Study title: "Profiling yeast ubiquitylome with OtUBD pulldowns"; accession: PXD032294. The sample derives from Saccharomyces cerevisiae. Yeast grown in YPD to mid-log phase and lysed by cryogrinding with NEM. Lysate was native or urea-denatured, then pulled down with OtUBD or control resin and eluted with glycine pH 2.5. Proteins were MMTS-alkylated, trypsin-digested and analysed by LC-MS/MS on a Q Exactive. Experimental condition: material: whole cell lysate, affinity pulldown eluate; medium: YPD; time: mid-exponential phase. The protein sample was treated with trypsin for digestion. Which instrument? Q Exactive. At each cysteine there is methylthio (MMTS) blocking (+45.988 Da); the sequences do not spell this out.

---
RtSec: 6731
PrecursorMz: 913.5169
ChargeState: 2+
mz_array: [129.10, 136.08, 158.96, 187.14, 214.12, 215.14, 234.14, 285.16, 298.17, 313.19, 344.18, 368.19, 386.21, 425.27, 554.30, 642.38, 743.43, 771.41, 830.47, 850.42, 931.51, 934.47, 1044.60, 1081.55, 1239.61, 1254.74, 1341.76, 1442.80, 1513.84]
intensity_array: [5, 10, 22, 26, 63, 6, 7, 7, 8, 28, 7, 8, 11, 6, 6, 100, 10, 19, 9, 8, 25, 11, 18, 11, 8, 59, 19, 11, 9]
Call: VNVATSPLLTSTPPTISK
P(correct): 99%
Error: -0.2 ppm
Matched intensity: 77%
Bonds covered: 10 of 17
Protein match: Peroxisomal membrane protein PEX30 (PEX30, Q06169)
Location: 56-73
Protein's organism: Saccharomyces cerevisiae
Labelled peaks: 642.38 [y(6)], 214.12 [b(2)], 1254.74 [y(12)], 313.19 [b(3)], 187.14 [int. LT-CO], 931.51 [y(9)], 1341.76 [y(13)], 1044.60 [y(10)], 1442.80 [y(14)], 743.43 [y(7)], 1513.84 [y(15)], 298.17 [int. SPL], 234.14 [y(2)], 285.16 [int. NVA], 554.30 [b(6)-H2O], 425.27 [int. PLLT], 215.14 [int. LT], 129.10 [y(1)-H2O]